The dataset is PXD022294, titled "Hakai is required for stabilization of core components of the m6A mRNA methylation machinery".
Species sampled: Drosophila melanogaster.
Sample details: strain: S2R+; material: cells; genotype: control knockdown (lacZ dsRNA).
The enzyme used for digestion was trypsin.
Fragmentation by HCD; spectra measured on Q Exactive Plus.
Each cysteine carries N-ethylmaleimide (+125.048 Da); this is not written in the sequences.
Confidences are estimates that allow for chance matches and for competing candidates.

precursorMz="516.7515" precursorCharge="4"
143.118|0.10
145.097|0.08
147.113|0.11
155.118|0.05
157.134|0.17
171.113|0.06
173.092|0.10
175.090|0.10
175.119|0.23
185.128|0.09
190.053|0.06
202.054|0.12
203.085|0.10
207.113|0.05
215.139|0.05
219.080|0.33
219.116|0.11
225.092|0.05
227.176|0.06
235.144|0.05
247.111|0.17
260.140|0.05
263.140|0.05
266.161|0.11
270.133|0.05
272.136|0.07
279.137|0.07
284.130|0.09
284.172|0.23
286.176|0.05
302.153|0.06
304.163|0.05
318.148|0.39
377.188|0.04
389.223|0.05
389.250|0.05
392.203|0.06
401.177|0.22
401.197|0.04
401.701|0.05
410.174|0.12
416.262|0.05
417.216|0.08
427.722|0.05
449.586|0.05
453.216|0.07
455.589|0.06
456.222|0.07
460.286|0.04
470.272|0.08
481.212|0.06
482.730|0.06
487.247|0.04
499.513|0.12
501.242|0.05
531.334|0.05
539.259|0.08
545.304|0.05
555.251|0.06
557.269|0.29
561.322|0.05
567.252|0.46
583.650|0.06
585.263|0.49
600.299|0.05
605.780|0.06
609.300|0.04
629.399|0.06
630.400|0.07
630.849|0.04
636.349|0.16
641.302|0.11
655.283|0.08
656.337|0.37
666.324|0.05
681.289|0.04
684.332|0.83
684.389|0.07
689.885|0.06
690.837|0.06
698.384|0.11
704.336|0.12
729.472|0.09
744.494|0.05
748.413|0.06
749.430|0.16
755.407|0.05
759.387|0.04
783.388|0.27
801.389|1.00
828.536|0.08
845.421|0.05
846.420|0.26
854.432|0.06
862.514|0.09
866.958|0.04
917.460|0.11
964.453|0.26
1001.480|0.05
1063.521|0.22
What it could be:
- RDEPSVVAM(ox)VYPFTGDHK, 99%
PTMs: oxidation on M9
Calculated mass: 2062.9782 Da
Error: -0.6 ppm
Intensity explained: 63%
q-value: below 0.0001
Residues whose order the peaks leave open: R1-D2, P4-S5, G15-D16
Annotation:
143.118	int VA-28
147.113	y(1)
171.113	int VA
219.080	int AM(ox)
219.116	int M(ox)V-28
235.144	int VY-28
247.111	int M(ox)V
263.140	int VY
266.161	y(2)-18
270.133	y(5)-18^2+
272.136	b(2)
279.137	y(5)^2+
284.130	b(5)-18^2+
284.172	y(2)
286.176	int SVV
318.148	int VAM(ox)
392.203	b(7)^2+
401.177	b(3)
401.197	y(7)^2+
410.174	int M(ox)VY
417.216	int VVAM(ox)
427.722	b(8)^2+
456.222	y(4)
481.212	int AM(ox)VY
482.730	y(8)^2+
501.242	b(9)^2+
539.259	y(5)-18
557.269	y(5)
567.252	b(5)-18
585.263	b(5)
605.780	y(10)^2+
609.300	y(11)-64^2+
641.302	y(11)^2+
655.283	int PFTGDH
656.337	a(6)
666.324	b(6)-18
684.332	b(6)
690.837	y(12)^2+
704.336	y(6)
801.389	y(7)
854.432	b(8)
964.453	y(8)
1001.480	b(9)
1063.521	y(9)